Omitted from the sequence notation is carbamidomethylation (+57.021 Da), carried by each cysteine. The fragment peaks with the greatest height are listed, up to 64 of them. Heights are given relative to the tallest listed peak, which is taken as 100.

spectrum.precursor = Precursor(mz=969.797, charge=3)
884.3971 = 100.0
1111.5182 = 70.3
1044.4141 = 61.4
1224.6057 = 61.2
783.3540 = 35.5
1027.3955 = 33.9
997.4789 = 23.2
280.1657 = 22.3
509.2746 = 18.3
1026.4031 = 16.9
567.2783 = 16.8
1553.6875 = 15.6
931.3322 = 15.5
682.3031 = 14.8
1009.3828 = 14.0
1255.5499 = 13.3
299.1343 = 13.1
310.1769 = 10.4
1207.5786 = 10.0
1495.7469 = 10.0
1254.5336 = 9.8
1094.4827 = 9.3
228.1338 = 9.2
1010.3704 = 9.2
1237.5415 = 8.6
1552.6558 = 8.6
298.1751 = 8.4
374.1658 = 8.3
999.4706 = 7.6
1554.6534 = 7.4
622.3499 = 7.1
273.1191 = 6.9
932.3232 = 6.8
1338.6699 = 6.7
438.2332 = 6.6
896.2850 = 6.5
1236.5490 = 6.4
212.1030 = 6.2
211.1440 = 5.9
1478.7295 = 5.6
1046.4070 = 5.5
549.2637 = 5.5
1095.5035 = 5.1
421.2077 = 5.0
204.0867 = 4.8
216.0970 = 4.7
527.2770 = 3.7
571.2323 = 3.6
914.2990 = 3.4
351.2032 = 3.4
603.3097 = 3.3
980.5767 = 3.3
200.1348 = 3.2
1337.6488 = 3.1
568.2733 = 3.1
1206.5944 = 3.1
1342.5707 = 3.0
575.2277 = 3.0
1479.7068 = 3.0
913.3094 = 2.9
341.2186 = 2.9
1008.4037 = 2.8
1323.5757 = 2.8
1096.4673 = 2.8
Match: TGNTTN(-17.03)DEDLPISAGTILNITTDEQYK, 70%; or something else, 30%
Peak annotations:
- 211.1440: int LP
- 216.0970: int NT
- 228.1338: int LN
- 273.1191: b3
- 280.1657: int PIS-H2O
- 298.1751: int PIS
- 310.1769: y2
- 341.2186: int ILN
- 374.1658: b4
- 421.2077: y3-NH3
- 438.2332: y3
- 527.2770: int PISAGT
- 549.2637: y4-H2O
- 567.2783: y4
- 682.3031: y5
- 783.3540: y6
- 884.3971: y7
- 913.3094: b9-H2O
- 914.2990: b9-NH3
- 931.3322: b9
- 997.4789: y8
- 1026.4031: b10-H2O
- 1027.3955: b10-NH3
- 1044.4141: b10
- 1094.4827: y9-NH3
- 1111.5182: y9
- 1206.5944: y10-H2O
- 1207.5786: y10-NH3
- 1224.6057: y10
- 1236.5490: b12-H2O
- 1237.5415: b12-NH3
- 1254.5336: b12
- 1323.5757: b13-H2O
- 1478.7295: y13-NH3
- 1495.7469: y13
- 1552.6558: b16-H2O
- 1553.6875: b16-NH3

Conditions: In terms of species, the sample is from Sordaria macrospora. Sample details: strain: R19027 (wild type); genotype: wild type; genome: PRJNA391581; material: mycelium; time: 7 days; medium: BMM liquid medium; method: trypsin digestion, pH 8. Protein digestion was performed with trypsin.